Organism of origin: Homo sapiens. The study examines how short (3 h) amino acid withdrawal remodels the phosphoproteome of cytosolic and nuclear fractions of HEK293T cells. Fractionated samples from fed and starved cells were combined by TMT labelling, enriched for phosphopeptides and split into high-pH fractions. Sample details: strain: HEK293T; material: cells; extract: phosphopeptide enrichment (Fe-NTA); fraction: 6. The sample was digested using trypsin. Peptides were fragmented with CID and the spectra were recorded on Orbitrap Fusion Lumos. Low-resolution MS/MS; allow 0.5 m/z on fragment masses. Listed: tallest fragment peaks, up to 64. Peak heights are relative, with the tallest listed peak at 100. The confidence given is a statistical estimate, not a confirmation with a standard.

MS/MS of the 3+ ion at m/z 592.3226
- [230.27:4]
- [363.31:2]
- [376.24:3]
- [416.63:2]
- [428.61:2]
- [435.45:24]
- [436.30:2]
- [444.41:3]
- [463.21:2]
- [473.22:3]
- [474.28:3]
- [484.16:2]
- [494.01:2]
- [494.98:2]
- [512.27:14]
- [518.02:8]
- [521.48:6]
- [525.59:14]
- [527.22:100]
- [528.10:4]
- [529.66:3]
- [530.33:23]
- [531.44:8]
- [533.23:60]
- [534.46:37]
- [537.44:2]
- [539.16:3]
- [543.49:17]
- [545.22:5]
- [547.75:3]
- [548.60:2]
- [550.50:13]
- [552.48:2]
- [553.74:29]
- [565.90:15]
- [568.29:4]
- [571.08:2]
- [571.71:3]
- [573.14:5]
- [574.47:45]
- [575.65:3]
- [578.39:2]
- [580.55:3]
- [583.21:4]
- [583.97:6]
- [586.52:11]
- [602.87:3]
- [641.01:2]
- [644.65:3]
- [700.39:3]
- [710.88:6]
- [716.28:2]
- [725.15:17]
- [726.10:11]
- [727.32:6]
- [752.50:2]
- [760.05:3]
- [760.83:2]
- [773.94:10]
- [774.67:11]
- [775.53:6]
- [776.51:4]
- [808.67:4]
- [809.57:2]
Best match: (+229.16)-GK(+229.16)RS(+79.97)PT(+79.97)PGK(+229.16) 95%
Elemental formula: C63[13C]12H132N17[15N]3O24P2
Error: -3.0 ppm
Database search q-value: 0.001
From protein: Microtubule-associated protein 1A (MAP1A, P78559)
Location: 2626-2634
Measured neutral mass: 1773.946 Da
Ions assigned:
- [230.27:4] (?)
- [363.31:2] (?)
- [376.24:3] (y1)
- [416.63:2] (?)
- [428.61:2] (?)
- [435.45:24] (b4-H3PO4(2+))
- [436.30:2] (?)
- [444.41:3] (?)
- [463.21:2] (?)
- [473.22:3] (?)
- [474.28:3] (?)
- [484.16:2] (?)
- [494.01:2] (?)
- [494.98:2] (?)
- [512.27:14] (y3-H2O)
- [518.02:8] (?)
- [521.48:6] (?)
- [525.59:14] (?)
- [527.22:100] (?)
- [528.10:4] (?)
- [529.66:3] (?)
- [530.33:23] (y3)
- [531.44:8] (y3 isotope)
- [533.23:60] (b5(2+))
- [534.46:37] (?)
- [537.44:2] (?)
- [539.16:3] (?)
- [543.49:17] (?)
- [545.22:5] (?)
- [547.75:3] (?)
- [548.60:2] (?)
- [550.50:13] (?)
- [552.48:2] (?)
- [553.74:29] (?)
- [565.90:15] (?)
- [568.29:4] (?)
- [571.08:2] (?)
- [571.71:3] (?)
- [573.14:5] (?)
- [574.47:45] (b6-H3PO4(2+))
- [575.65:3] (?)
- [578.39:2] (?)
- [580.55:3] (?)
- [583.21:4] (?)
- [583.97:6] (?)
- [586.52:11] (parent-H2O(3+))
- [602.87:3] (?)
- [641.01:2] (?)
- [644.65:3] (?)
- [700.39:3] (b8(2+))
- [710.88:6] (?)
- [716.28:2] (?)
- [725.15:17] (?)
- [726.10:11] (?)
- [727.32:6] (?)
- [752.50:2] (?)
- [760.05:3] (?)
- [760.83:2] (?)
- [773.94:10] (?)
- [774.67:11] (?)
- [775.53:6] (?)
- [776.51:4] (?)
- [808.67:4] (?)
- [809.57:2] (?)